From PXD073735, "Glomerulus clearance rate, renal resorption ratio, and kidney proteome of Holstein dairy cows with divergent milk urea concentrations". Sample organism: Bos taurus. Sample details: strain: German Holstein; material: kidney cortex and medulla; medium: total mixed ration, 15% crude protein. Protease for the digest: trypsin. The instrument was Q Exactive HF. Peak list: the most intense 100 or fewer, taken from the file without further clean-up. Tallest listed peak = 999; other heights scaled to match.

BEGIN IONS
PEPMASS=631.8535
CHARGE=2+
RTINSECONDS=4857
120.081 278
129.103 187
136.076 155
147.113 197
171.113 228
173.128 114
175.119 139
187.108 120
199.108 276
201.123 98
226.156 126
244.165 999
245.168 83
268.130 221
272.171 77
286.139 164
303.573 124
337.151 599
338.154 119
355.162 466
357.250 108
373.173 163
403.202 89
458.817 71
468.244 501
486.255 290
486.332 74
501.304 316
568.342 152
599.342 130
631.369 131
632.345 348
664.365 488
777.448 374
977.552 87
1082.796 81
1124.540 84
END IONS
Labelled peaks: 129.103 = y1-H2O | 136.076 = immonium Y | 147.113 = y1 | 171.113 = a2 | 173.128 = internal LS-CO | 199.108 = b2 | 201.123 = internal LS | 226.156 = y2-H2O | 244.165 = y2 | 245.168 = y2+i | 268.130 = b3-H2O | 286.139 = b3 | 355.162 = b4-H2O | 357.250 = y3 | 373.173 = b4 | 468.244 = b5-H2O | 486.255 = b5 | 501.304 = y5 | 599.342 = b6 | 664.365 = y6 | 777.448 = y7 | 977.552 = y9
Best hit: [Formyl]-GLSSLLYGSIPK - 90%
Calculated monoisotopic mass: 1261.6918 Da; Precursor error: +0.5 ppm; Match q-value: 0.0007; From protein: Tricarboxylate transport protein, mitochondrial (SLC25A1, P79110); Residues: 86-97; Protein's organism: Bos taurus; Precursor neutral mass: 1261.692 Da; Order not shown by the fragments: G1-L2, G8-S9